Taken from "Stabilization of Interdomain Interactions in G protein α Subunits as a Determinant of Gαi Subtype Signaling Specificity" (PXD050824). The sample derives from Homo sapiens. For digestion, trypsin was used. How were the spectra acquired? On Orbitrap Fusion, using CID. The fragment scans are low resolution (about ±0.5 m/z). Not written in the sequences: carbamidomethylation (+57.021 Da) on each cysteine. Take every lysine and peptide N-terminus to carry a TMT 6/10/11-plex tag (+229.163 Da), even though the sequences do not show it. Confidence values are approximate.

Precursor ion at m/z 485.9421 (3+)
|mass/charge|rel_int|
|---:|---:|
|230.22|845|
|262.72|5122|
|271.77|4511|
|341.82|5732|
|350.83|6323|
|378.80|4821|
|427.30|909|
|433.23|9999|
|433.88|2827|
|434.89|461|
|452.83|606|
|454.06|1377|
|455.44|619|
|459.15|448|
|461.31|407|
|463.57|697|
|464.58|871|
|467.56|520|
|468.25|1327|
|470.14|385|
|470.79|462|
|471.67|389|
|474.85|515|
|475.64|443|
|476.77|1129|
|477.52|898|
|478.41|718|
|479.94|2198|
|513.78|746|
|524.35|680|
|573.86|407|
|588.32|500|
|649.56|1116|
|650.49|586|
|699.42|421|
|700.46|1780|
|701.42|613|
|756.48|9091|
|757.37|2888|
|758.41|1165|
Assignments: none
Candidate peptides: unassigned